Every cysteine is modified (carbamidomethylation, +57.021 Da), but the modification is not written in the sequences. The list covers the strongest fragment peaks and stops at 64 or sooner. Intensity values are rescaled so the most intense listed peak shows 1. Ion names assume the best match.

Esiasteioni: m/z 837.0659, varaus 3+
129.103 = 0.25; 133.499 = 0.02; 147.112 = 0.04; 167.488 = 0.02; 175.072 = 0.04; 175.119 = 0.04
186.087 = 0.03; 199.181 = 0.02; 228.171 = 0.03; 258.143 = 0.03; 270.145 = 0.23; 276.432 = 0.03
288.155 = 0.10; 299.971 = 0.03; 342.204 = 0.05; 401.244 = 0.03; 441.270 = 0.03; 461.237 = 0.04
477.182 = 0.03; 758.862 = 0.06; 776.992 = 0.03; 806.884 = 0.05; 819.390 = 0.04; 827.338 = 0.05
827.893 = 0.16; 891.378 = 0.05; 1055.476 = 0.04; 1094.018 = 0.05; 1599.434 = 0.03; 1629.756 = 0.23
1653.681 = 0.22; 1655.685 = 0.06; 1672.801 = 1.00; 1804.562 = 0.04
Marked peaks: 147.112 y1, 1653.681 y13, 827.338 y13(2+), 891.378 y14(2+), 175.072 b2, 288.155 b3, 401.244 b4, 129.103 y1-H2O, 258.143 y2-H2O, 270.145 b3-H2O, 342.204 int LLD, 441.270 int LLDV
Sequence: SSILLDVKPWDDETDMKEMEK, probability 90%
Molecular formula: C108H173N25O39S2
Matched intensity: 35%
Bonds covered: 6 of 20
Observed mass: 2508.176 Da
Residues whose order the peaks leave open: L5-V7, P9-E20

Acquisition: Organisms in this study: Spodoptera frugiperda and Trichoplusia ni. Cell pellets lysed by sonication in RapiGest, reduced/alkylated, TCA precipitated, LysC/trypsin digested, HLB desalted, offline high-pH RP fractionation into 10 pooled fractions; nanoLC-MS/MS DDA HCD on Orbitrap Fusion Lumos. Recorded for this sample: strain: High Five; material: cells; extract: tryptic peptides, high pH reversed-phase prefractionated; method: MaxQuant Andromeda peak list, HCD FTMS. Enzymatic digestion was performed using trypsin. Note that fragments of known charge are reported as if singly charged.